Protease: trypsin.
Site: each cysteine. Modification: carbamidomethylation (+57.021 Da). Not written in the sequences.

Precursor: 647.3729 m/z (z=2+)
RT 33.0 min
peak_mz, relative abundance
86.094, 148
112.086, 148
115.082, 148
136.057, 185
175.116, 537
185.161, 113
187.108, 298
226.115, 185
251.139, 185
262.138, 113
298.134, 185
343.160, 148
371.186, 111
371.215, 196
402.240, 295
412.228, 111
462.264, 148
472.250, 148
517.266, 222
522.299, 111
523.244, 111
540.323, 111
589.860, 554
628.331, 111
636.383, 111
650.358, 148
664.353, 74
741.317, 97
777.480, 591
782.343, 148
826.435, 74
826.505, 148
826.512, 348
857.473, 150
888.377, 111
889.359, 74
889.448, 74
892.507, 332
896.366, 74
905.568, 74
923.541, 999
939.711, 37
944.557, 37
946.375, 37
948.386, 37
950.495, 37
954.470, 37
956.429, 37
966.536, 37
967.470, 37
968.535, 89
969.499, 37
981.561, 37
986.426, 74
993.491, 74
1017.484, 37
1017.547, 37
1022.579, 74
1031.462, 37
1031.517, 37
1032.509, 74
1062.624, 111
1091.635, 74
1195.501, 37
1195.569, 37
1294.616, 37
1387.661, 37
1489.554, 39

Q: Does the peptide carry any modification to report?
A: No, none.

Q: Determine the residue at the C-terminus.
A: Arginine [R].

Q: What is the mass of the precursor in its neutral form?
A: By the relation M = (m/z − 1.00728) × 2, M is 1292.731 Da.

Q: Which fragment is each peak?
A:
y(1) 175.116
y(3) 402.240
y(4) 517.266
y(7) 826.505
y(8) 923.541
y(8)++ 462.264
y(9)++ 540.323
y(10)++ 589.860
b(3) 371.215
b(6) 664.353
b(7) 777.480
b(8) 892.507
y(9)-NH3 1062.624
a(2) 187.108
a(6) 636.383
internal DQV 343.160
internal PPVID 522.299
internal PPVIDQ 650.358
immonium L/I 86.094
immonium R-NH3 112.086

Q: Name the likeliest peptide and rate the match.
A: DVRPPVIDQVR - 99%

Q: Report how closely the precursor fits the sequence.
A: The m/z should be 647.3673 in theory, so the error is +8.6 ppm.

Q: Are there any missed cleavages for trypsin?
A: There are none.

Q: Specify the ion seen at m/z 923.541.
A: m/z 923.541: y(8), the last 8 residues (PPVIDQVR), charge 1+.

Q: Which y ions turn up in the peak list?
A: y1, y3, y4, y7, y8, y9 and y10.